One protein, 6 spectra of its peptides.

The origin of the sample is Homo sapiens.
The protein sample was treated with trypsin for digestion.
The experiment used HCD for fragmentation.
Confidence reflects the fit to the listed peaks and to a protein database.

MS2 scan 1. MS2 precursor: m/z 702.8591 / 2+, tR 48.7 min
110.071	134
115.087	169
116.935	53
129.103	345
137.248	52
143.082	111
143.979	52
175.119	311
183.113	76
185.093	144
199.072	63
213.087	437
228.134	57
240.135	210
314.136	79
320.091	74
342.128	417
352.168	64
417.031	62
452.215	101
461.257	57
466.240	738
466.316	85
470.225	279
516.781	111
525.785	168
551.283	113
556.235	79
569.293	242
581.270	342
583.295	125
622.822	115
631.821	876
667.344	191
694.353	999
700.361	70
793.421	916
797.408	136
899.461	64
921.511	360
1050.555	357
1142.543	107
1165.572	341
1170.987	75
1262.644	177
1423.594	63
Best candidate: AAPDEKVLDSGFR - very high, 99%
Assignments:
175.119 y1 +R
466.240 y4 +SGF
581.270 y5 +D
694.353 y6 +L
793.421 y7 +V
921.511 y8 +K
461.257 y8^2
1050.555 y9 +E
525.785 y9^2
1165.572 y10 +D
583.295 y10^2
1262.644 y11 +P
631.821 y11^2
667.344 y12^2 +A
143.082 b2 +AA
240.135 b3 +P
516.781 y9-H2O^2
622.822 y11-H2O^2
115.087 a2
185.093 int PD-CO
213.087 int PD
342.128 int PDE
470.225 int PDEK
569.293 int PDEKV

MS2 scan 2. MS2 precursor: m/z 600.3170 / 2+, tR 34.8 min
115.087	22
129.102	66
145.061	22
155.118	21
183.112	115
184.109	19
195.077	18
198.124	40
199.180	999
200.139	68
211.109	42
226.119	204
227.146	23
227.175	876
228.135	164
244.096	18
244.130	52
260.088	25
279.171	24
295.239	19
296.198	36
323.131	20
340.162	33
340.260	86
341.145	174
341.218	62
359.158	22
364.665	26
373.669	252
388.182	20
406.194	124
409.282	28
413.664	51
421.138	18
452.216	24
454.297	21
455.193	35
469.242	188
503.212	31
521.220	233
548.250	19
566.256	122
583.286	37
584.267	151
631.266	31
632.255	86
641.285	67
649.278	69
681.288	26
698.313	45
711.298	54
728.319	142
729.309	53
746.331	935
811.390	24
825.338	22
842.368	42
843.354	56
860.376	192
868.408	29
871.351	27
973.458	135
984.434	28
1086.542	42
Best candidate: ILLNPQDKDGS - very high, 99%
Assignments:
406.194 y4
521.220 y5 +D
649.278 y6 +Q
746.331 y7 +P
373.669 y7^2
860.376 y8 +N
973.458 y9 +L
1086.542 y10 +L
227.175 b2 +IL
340.260 b3 +L
145.061 y2-H2O
260.088 y3-H2O
388.182 y4-H2O
503.212 y5-H2O
631.266 y6-H2O
632.255 y6-NH3
728.319 y7-H2O
729.309 y7-NH3
364.665 y7-H2O^2
842.368 y8-H2O
843.354 y8-NH3
199.180 a2
198.124 int PQ-CO
200.139 int LN-CO
226.119 int PQ
228.135 int LN
244.130 int DK
340.162 int NPQ
341.145 int PQD
341.218 int LLN
359.158 int DKD
469.242 int PQDK
584.267 int PQDKD
641.285 int PQDKDG

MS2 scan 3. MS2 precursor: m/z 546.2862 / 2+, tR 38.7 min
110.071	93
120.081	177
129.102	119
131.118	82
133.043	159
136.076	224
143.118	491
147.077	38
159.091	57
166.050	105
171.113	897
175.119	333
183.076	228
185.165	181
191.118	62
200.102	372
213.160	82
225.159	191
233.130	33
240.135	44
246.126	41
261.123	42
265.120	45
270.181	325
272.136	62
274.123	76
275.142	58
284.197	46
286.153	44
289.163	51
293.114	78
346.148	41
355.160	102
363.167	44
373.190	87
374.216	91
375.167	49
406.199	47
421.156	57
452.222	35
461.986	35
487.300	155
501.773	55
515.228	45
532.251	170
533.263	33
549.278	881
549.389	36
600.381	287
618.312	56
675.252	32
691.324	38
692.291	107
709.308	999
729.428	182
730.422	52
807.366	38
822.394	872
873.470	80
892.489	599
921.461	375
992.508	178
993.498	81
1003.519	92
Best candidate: VAVLC(+57.02)PYNR - very high, 99%
Assignments:
175.119 y1 +R
289.163 y2 +N
452.222 y3 +Y
549.278 y4 +P
275.142 y4^2
709.308 y5 +C(+57.02)
355.160 y5^2
822.394 y6 +L
921.461 y7 +V
171.113 b2 +VA
270.181 b3 +V
272.136 y2-NH3
532.251 y4-NH3
143.118 a2
185.165 int VL-CO
213.160 int VL
233.130 int PY-CO
246.126 int LC(+57.02)-CO
261.123 int PY
274.123 int LC(+57.02)
284.197 int AVL
373.190 int VLC(+57.02)
375.167 int PYN
421.156 int C(+57.02)PY
133.043 C(cam) immonium
136.076 Y immonium

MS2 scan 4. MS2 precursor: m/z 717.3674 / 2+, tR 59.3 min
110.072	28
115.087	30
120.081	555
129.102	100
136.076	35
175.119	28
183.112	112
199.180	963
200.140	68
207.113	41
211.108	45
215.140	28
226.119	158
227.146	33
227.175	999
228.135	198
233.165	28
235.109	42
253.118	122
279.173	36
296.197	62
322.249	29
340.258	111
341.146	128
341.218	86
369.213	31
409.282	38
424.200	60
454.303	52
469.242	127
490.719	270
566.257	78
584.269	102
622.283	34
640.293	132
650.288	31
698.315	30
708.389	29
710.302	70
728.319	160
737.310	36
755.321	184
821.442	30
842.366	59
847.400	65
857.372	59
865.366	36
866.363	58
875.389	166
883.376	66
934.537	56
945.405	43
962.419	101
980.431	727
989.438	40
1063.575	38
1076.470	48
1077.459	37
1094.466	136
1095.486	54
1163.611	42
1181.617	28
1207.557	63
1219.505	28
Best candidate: ILLNPQDKDGSFS - very high, 99%
Assignments:
253.118 y2 +FS
640.293 y6
755.321 y7 +D
883.376 y8 +Q
980.431 y9 +P
490.719 y9^2
1094.466 y10 +N
1207.557 y11 +L
227.175 b2 +IL
340.258 b3 +L
454.303 b4 +N
1181.617 b11
235.109 y2-H2O
622.283 y6-H2O
737.310 y7-H2O
865.366 y8-H2O
866.363 y8-NH3
962.419 y9-H2O
1076.470 y10-H2O
1077.459 y10-NH3
322.249 b3-H2O
1163.611 b11-H2O
199.180 a2
200.140 int LN-CO
226.119 int PQ
228.135 int LN
341.146 int PQD
341.218 int LLN
469.242 int PQDK
584.269 int PQDKD
120.081 F immonium

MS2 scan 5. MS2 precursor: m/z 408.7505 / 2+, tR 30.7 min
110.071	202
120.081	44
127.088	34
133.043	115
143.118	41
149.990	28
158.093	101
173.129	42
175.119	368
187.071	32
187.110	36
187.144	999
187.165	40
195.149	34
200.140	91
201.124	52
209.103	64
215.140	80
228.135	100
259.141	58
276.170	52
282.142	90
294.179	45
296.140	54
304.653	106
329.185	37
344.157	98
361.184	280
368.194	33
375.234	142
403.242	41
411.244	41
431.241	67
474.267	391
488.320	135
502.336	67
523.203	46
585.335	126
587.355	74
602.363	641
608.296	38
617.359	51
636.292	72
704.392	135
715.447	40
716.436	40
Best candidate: TLNLVTR - very high, 99%
Assignments:
175.119 y1 +R
276.170 y2 +T
375.234 y3 +V
488.320 y4 +L
602.363 y5 +N
715.447 y6 +L
215.140 b2 +TL
329.185 b3 +N
158.093 y1-NH3
259.141 y2-NH3
585.335 y5-NH3
187.144 a2
173.129 int VT-CO
200.140 int LN-CO
201.124 int VT
228.135 int LN

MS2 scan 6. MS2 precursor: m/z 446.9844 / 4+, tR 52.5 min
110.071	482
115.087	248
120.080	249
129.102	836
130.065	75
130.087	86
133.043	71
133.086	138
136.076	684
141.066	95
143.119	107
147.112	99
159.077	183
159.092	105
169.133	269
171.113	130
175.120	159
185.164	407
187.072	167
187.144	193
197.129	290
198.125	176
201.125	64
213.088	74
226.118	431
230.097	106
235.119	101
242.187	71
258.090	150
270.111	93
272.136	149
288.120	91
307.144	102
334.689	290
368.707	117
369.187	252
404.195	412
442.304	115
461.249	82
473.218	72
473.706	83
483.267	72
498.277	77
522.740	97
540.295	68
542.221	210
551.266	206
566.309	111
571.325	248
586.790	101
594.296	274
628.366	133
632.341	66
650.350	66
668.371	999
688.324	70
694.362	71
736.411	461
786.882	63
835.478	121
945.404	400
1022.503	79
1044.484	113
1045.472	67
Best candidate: VLGETLKVPC(+57.02)HFPC(+57.02)K - very high, 99%
Assignments:
147.112 y1 +K
307.144 y2 +C(+57.02)
404.195 y3 +P
551.266 y4 +F
688.324 y5 +H
945.404 y7 +PC(+57.02)
1044.484 y8 +V
522.740 y8^2
586.790 y9^2 +K
786.882 y13^2
461.249 b12^3
129.102 y1-H2O
130.087 y1-NH3
540.295 b10-H2O^2
185.164 a2
242.187 a3
270.111 int GET-H2O
288.120 int GET
442.304 int TLKV
542.221 int PC(+57.02)HF
110.071 H immonium
120.080 F immonium
133.043 C(cam) immonium

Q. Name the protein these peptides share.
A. Polymeric immunoglobulin receptor (PIGR, P01833).

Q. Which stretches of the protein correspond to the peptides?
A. ILLNPQDKDGS (297-307), ILLNPQDKDGSFS (297-309), VAVLCPYNR (367-375), VLGETLKVPCHFPCK (473-487), TLNLVTR (530-536), AAPDEKVLDSGFR (580-592).

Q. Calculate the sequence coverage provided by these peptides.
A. The coverage comes to 57 of 764 residues, or 7%.